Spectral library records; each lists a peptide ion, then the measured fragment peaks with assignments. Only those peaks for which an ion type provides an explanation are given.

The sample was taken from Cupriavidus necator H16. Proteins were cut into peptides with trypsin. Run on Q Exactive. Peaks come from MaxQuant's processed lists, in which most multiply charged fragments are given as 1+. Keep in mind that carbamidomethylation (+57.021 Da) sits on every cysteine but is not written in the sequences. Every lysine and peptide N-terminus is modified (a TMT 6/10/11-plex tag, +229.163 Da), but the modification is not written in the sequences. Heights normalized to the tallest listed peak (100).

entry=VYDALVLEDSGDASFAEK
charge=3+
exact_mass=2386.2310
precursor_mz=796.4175
102.0559 ... 4 = imm(E), 120.0816 ... 14 = imm(F), 145.0616 ... 3 = internal SG, 159.0773 ... 3 = internal AS, 185.1658 ... 5 = internal LV-CO, 203.0672 ... 5 = internal DS, 207.1139 ... 4 = internal SF-CO, 213.1608 ... 5 = internal LV,
215.1401 ... 5 = internal LE-CO, 227.0673 ... 3 = internal ED-H2O, 230.1714 ... 29 = intact tag, 235.1088 ... 2 = internal SF, 242.0782 ... 4 = internal DSG-H2O, 243.1351 ... 10 = internal LE, 245.0779 ... 3 = internal ED, 260.0890 ... 9 = internal DSG,
301.2453 ... 4 = a1, 329.2407 ... 10 = b1, 331.1263 ... 2 = internal SGDA, 358.1623 ... 9 = internal LED, 375.1162 ... 5 = internal DSGD, 376.2772 ... 39 = y1, 487.3092 ... 4 = y2-H2O, 492.3034 ... 4 = b2,
505.3199 ... 30 = y2, 576.3569 ... 46 = y3, 607.3303 ... 30 = b3, 678.3673 ... 51 = b4, 723.4252 ... 27 = y4, 763.4561 ... 9 = a5, 791.4512 ... 100 = b5, 810.4572 ... 28 = y5,
862.5251 ... 4 = a6, 881.4951 ... 11 = y6, 890.5201 ... 83 = b6, 996.5213 ... 5 = y7, 1003.6039 ... 19 = b7, 1053.5439 ... 7 = y8, 1132.6459 ... 7 = b8, 1140.5731 ... 4 = y9,
1247.6726 ... 5 = b9, 1255.6010 ... 4 = y10
ID confidence: 99%

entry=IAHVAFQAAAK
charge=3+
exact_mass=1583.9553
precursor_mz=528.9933
101.0720 ... 5 = imm(Q), 110.0723 ... 22 = imm(H), 115.0876 ... 1 = internal AA-CO, 120.0818 ... 18 = imm(F), 143.0825 ... 1 = internal AA, 143.1188 ... 1 = internal VA-CO, 171.1138 ... 2 = internal VA, 172.1092 ... 1 = internal QA-CO,
191.1190 ... 3 = internal AF-CO, 200.1042 ... 1 = internal QA, 219.1143 ... 2 = internal AF, 230.1716 ... 21 = intact tag, 276.1369 ... 4 = internal FQ, 315.2611 ... 4 = a1, 343.2561 ... 9 = b1, 347.1732 ... 2 = internal AFQ,
361.2334 ... 25 = b5^2, 376.2776 ... 18 = y1, 386.2983 ... 1 = a2, 414.2935 ... 27 = b2, 447.3149 ... 19 = y2, 518.3522 ... 19 = y3, 523.3586 ... 21 = a3, 551.3532 ... 100 = b3,
589.3892 ... 21 = y4, 622.4272 ... 7 = a4, 650.4221 ... 35 = b4, 693.4647 ... 1 = a5, 700.4210 ... 6 = y5-NH3, 717.4474 ... 5 = y5, 721.4579 ... 7 = b5, 840.5335 ... 5 = a6,
864.5170 ... 4 = y6, 868.5278 ... 7 = b6, 935.5531 ... 2 = y7, 968.5902 ... 1 = a7, 996.5883 ... 5 = b7, 1067.6237 ... 1 = b8
ID confidence: 99%

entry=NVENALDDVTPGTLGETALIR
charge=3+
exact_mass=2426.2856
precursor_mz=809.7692
102.0561 ... 4 = imm(E), 155.0826 ... 16 = internal PG, 158.0935 ... 4 = y1-NH3, 171.1141 ... 4 = internal LG, 175.1202 ... 21 = y1, 201.1250 ... 8 = internal VT, 229.1199 ... 4 = internal VE, 230.1719 ... 23 = intact tag,
231.0627 ... 4 = internal DD, 238.1203 ... 13 = internal TPG-H2O, 256.1311 ... 17 = internal TPG, 288.2049 ... 5 = y2, 298.1416 ... 3 = internal DVT-H2O, 316.1525 ... 7 = internal DVT, 344.1472 ... 8 = internal LDD, 344.2151 ... 15 = b1,
401.2896 ... 4 = y3, 415.2890 ... 6 = a2, 431.1795 ... 4 = internal DDVT, 443.2839 ... 18 = b2, 472.3271 ... 5 = y4, 555.2798 ... 3 = internal PGTLGE, 572.3270 ... 33 = b3, 573.3748 ... 17 = y5,
686.3699 ... 45 = b4, 702.4166 ... 6 = y6, 729.4122 ... 10 = a5, 740.3792 ... 3 = b5-NH3, 757.4077 ... 84 = b5, 759.4394 ... 39 = y7, 870.4917 ... 15 = b6, 872.5236 ... 16 = y8,
973.5719 ... 12 = y9, 985.5178 ... 19 = b7, 1030.5931 ... 20 = y10, 1083.5222 ... 6 = b8-NH3, 1100.5457 ... 60 = b8, 1109.6346 ... 13 = y11-H2O, 1127.6459 ... 100 = y11, 1199.6180 ... 7 = b9,
1228.6936 ... 19 = y12, 1282.6510 ... 8 = b10-H2O, 1300.6624 ... 13 = b10
ID confidence: 99%

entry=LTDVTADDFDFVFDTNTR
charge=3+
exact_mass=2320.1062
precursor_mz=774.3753
112.0880 ... 3 = imm(R-NH3), 120.0818 ... 100 = imm(F), 145.0981 ... 2 = internal TA-CO, 155.0826 ... 2 = internal TA-H2O, 158.0934 ... 4 = y1-NH3, 173.0933 ... 5 = internal TA, 175.1201 ... 17 = y1, 187.0726 ... 4 = internal AD,
203.0669 ... 2 = internal DD-CO, 216.0990 ... 4 = internal TN, 219.1505 ... 8 = internal FV-CO, 230.1717 ... 19 = intact tag, 231.0625 ... 5 = internal DD, 235.1092 ... 14 = internal DF-CO, 247.1453 ... 2 = internal FV, 259.1418 ... 4 = y2-NH3,
263.1044 ... 16 = internal DF, 276.1685 ... 4 = y2, 288.1212 ... 4 = internal TAD, 302.1003 ... 6 = internal ADD, 315.2610 ... 3 = a1, 343.2563 ... 8 = b1, 362.1723 ... 2 = internal DFV, 373.1860 ... 2 = y3-NH3,
378.1315 ... 5 = internal DDF, 390.2119 ... 3 = y3, 403.1470 ... 4 = internal TADD, 444.3043 ... 5 = b2, 491.2596 ... 32 = y4, 493.1589 ... 3 = internal DDFD, 559.3315 ... 45 = b3, 606.2863 ... 15 = y5,
658.3997 ... 30 = b4, 731.4533 ... 2 = a5, 735.3461 ... 2 = y6-H2O, 741.4387 ... 23 = b5-H2O, 753.3541 ... 47 = y6, 759.4481 ... 31 = b5, 812.4755 ... 8 = b6-H2O, 830.4860 ... 9 = b6,
852.4241 ... 19 = y7, 945.5110 ... 11 = b7, 999.4895 ... 14 = y8, 1060.5383 ... 28 = b8, 1114.5197 ... 10 = y9, 1261.5852 ... 2 = y10, 1304.6228 ... 3 = b10-H2O, 1322.6345 ... 18 = b10
ID confidence: 99%

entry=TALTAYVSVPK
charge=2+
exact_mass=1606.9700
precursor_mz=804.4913
136.0766 ... 7 = imm(Y), 230.1717 ... 39 = intact tag, 303.2247 ... 6 = a1, 331.2197 ... 15 = b1, 374.2624 ... 5 = a2, 376.2775 ... 11 = y1, 402.2571 ... 24 = b2, 473.3308 ... 100 = y2,
487.3460 ... 6 = a3, 515.3414 ... 21 = b3, 572.3995 ... 7 = y3, 616.3889 ... 18 = b4, 659.4312 ... 16 = y4, 669.4161 ... 7 = b5-H2O, 687.4258 ... 26 = b5, 758.4996 ... 7 = y5,
822.4902 ... 15 = a6, 850.4896 ... 22 = b6, 921.5620 ... 10 = y6, 949.5579 ... 16 = b7, 992.5981 ... 6 = y7, 1018.5798 ... 13 = b8-H2O, 1036.5901 ... 16 = b8, 1093.6499 ... 5 = y8,
1117.6490 ... 13 = b9-H2O, 1607.9822 ... 62 = precursor
ID confidence: 99%